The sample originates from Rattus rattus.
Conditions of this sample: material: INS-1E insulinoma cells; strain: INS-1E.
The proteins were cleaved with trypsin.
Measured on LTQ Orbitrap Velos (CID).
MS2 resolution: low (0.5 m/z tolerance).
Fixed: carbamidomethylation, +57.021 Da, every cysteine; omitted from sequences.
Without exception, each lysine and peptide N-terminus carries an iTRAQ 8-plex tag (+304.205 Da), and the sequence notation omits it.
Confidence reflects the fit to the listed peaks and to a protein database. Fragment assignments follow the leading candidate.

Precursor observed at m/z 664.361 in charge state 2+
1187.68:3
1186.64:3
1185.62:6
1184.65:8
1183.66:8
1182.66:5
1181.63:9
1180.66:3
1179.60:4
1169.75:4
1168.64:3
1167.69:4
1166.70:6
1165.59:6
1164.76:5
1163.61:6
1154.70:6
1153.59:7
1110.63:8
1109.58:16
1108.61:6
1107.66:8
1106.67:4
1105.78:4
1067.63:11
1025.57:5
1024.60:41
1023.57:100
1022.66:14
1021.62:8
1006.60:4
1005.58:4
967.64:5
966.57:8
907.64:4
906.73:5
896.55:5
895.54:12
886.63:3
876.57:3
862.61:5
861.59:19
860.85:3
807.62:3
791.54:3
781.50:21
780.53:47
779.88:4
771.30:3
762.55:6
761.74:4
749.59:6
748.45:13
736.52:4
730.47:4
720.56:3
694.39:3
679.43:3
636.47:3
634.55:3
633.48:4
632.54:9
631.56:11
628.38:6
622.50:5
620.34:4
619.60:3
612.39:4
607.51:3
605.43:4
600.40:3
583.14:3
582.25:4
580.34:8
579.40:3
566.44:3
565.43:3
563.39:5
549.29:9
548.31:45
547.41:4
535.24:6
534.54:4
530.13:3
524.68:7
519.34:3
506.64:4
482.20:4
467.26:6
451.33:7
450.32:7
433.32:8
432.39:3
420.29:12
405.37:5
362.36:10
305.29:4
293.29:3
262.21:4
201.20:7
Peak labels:
- y3, 467.26
- y4, 580.34
- y5, 679.43
- y6, 780.53
- y7, 895.54
- y8, 966.57
- b1, 362.36
- b2, 433.32
- b3, 548.31
- b5, 748.45
- b6, 861.59
- b8, 1153.59
- y4-NH3, 563.39
- y6-H2O, 762.55
- b5-H2O, 730.47
- a2, 405.37
- b3 isotope, 549.29
- b5 isotope, 749.59
- y6 isotope, 781.50
- b6 isotope, 862.61
- y7 isotope, 896.55
- y8 isotope, 967.64
- b8 isotope, 1154.70
Proposed peptides:
1) GADTVIYER, almost certain, 99%
Modifications: only the fixed ones
Calculated mass: 1326.7086 Da
Bond coverage: 7 of 8
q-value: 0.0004
Observed mass: 1326.707 Da
Order taken from the database: Y7-E8